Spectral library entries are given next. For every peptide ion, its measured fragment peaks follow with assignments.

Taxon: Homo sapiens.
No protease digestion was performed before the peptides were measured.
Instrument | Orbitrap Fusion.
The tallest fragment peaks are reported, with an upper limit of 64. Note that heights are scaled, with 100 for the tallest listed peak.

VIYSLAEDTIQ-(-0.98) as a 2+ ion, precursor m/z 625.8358
110.071:1;
129.102:6;
136.075:8 imm. Y;
173.129:2;
173.480:2;
185.165:10 a2;
200.103:1;
201.087:2;
201.123:1;
213.160:10 b2;
218.114:2;
223.108:1;
240.098:1;
240.135:3;
251.103:2;
346.177:2;
369.178:1;
376.224:1 b3;
458.225:2 y4-NH3;
463.256:1 b4;
475.253:4 y4;
525.796:1;
558.331:3 b5-H2O;
576.343:2 b5;
585.244:1;
585.746:2;
586.285:3 y5-H2O;
604.296:4 y5;
616.831:3 prec-H2O++;
617.404:2;
634.245:1;
647.377:1 b6;
658.348:1;
675.333:13 y6;
776.421:1 b7;
786.400:1;
788.419:4 y7;
803.397:1;
821.406:3;
850.367:1;
857.428:2;
875.451:9 y8;
995.540:2;
1021.486:1 y9-NH3;
1033.560:5;
1038.515:17 y9;
1161.618:16;
1233.639:9;
1250.661:100 prec;
1759.897:2
Certainty: 99%

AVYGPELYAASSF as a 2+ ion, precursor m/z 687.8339
91.054:6;
102.055:6 imm. E;
120.081:67 imm. F;
129.066:6;
132.102:9;
136.076:54 imm. Y;
143.118:35 a2;
152.951:6;
155.081:11 GP internal;
162.892:6;
163.185:6;
166.086:85 y1;
169.132:6;
171.113:16 b2;
173.478:37;
173.488:20;
175.072:14 SS internal;
179.122:6;
181.351:6;
199.108:7 PE-CO internal;
207.113:16;
226.240:8;
227.103:23 PE internal;
235.108:15 y2-H2O;
253.118:67 y2;
266.529:9;
284.124:11 GPE internal;
304.129:9;
306.217:8;
340.150:23 y3;
340.188:18 PEL internal;
341.263:9;
343.174:10;
391.198:13 b4;
411.188:17 y4;
447.190:20 YGPE internal;
482.223:31 y5;
511.230:9;
532.280:14;
538.763:27;
548.189:10;
560.271:14;
565.488:12;
565.542:12;
572.786:10;
596.790:14;
617.293:18 b6;
631.314:13;
645.288:64 y6;
667.988:11;
670.385:12;
730.377:82 b7;
865.414:16;
893.439:100 b8;
964.478:49 b9;
984.464:18 y9;
1035.515:65 b10;
1041.489:20 y10;
1104.534:13 b11-H2O;
1122.550:65 b11;
1173.564:17;
1191.566:66 b12-H2O;
1338.627:65;
1374.652:52 prec
Certainty: 99%

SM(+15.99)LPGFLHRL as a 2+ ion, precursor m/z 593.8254
86.096:1 imm. L/I;
136.039:1;
154.050:3;
200.038:1;
218.049:1;
235.075:8 b2;
239.095:2;
285.010:4;
299.062:3;
348.159:2 b3;
355.070:12;
373.081:2;
425.263:1 y3;
685.414:1 y5;
726.406:3;
742.437:3 y6;
822.464:2 y7-NH3;
839.489:33 y7;
952.573:5 y8;
1122.645:2;
1186.642:100 prec
Certainty: 99%

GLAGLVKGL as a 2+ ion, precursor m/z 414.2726
77.118:2;
81.762:2;
84.081:18 imm. K-NH3;
86.096:97 imm. L/I;
89.059:4;
97.065:4;
115.075:7;
120.081:5;
129.066:2 AG internal;
129.102:53;
132.102:6 y1;
133.698:2;
143.118:99 a2;
147.193:2;
155.107:3;
157.133:7 LA-CO internal;
160.667:2;
165.719:3;
171.113:54 b2;
173.484:15;
185.128:2 LA internal;
189.123:4 y2;
197.129:6;
211.145:2;
221.591:2;
228.170:10 VK internal;
229.365:2;
242.150:20 b3;
253.316:2;
270.181:3 GLV internal;
299.171:3 b4;
308.206:3;
313.223:6;
317.219:22 y3;
329.720:3;
341.219:5 AGLV internal;
384.259:7 a5;
396.169:3;
405.267:3 prec-H2O++;
405.758:3 prec-NH3++;
412.257:6 b5;
416.287:21 y4;
463.789:4;
477.787:4;
491.247:3;
511.322:7 b6;
529.371:7 y5;
565.419:5;
571.946:3;
586.393:42 y6;
590.370:3;
634.401:4;
644.435:11;
657.430:100 y7;
827.533:31 prec;
1108.638:10
Certainty: 99%

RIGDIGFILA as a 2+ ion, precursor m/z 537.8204
86.096:41 imm. L/I;
118.086:1;
120.081:8 imm. F;
147.076:2;
157.134:1;
167.056:1;
199.181:1 IL-CO internal;
203.139:16 y2;
225.171:1;
227.176:1 IL internal;
294.182:2;
300.063:2;
301.060:1;
316.224:1 y3;
372.188:4;
407.266:2;
408.754:2;
425.215:3 b4-NH3;
442.242:10 b4;
485.273:4;
520.351:2;
521.139:1;
555.326:2 b5;
584.353:1 a6;
591.388:4;
595.322:1 b6-NH3;
597.117:3;
612.348:14 b6;
674.424:2;
704.471:4;
714.395:5;
731.421:26 a7;
745.462:4;
758.373:2;
759.415:49 b7;
827.478:3;
829.409:3;
833.064:1;
844.505:29 a8;
872.500:100 b8;
929.584:2;
957.469:2;
957.581:2;
985.582:41 b9;
1009.208:2;
1056.621:3;
1074.631:19 prec
Certainty: 99%